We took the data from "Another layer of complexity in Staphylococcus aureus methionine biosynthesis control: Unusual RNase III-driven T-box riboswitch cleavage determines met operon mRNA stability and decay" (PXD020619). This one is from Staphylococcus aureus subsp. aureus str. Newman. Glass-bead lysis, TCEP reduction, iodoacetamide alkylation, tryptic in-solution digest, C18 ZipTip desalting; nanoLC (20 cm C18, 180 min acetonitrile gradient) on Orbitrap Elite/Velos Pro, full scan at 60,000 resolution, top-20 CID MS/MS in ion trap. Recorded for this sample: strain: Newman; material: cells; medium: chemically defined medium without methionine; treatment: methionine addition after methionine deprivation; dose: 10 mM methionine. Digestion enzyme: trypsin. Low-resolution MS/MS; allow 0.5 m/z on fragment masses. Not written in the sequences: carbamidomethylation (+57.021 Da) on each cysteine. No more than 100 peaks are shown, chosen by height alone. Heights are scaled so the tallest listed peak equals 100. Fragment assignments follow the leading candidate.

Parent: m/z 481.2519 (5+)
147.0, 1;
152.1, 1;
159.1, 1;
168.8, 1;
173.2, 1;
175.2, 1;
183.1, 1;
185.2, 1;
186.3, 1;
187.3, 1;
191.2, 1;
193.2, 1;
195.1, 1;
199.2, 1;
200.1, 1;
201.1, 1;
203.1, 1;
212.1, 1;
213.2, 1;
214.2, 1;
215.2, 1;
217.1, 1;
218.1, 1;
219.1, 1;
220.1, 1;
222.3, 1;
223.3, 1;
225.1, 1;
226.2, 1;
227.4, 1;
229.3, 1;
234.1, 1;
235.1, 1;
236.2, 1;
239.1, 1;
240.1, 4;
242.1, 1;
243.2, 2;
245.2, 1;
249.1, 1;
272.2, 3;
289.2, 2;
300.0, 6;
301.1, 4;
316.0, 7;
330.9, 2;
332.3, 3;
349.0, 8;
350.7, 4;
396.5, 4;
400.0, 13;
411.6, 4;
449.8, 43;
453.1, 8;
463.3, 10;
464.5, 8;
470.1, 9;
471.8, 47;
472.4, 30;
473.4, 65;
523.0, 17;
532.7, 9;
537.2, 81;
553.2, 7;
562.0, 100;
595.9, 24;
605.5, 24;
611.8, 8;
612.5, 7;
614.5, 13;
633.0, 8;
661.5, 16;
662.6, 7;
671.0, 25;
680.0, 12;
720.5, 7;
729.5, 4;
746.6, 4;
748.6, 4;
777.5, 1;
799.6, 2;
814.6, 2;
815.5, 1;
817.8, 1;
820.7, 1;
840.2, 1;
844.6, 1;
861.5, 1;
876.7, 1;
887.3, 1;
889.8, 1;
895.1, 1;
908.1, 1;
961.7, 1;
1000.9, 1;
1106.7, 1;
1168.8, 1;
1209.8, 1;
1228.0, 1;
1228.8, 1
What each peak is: b3-H2O+ (240.1) | y3+ (332.3) | y8++ or b4-H2O+ (400.0) | y12+++ (411.6) | y9++ (473.4) | y10++ (523.0) | y18+++ (595.9) | b13-H2O++ (605.5) | b13++ (614.5) | b20-H2O+++ (661.5) | b14-H2O++ (671.0) | b14++ (680.0) | b15-H2O++ (720.5) | b15++ (729.5)
Candidate sequences: {"GTVCSLGSHDGVGMVFGKPIAGKK": "99%"}
Formula: C104H172N30O31S2
Calculated monoisotopic mass: 2401.2246 Da
Intensity explained: 33%
Measured neutral mass: 2401.223 Da